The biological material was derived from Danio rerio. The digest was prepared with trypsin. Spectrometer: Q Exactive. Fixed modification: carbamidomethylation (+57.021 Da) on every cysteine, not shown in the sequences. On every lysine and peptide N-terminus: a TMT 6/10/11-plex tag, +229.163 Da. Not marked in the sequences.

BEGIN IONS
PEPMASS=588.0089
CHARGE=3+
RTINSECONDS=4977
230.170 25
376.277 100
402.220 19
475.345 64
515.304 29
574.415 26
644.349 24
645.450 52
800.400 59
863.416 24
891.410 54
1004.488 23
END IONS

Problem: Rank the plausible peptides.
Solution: GDIESCLIAVVK
Confidence in the match: 99%

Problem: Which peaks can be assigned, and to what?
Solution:
* 376.28 = y1
* 475.35 = y2
* 891.41 = b6
* 645.45 = y4
* 515.30 = b3
* 574.42 = y3
* 230.17 = intact tag
* 644.35 = b4
* 863.42 = a6
* 1004.49 = b7
* 402.22 = b2

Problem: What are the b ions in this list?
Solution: b2, b3, b4, b6 and b7.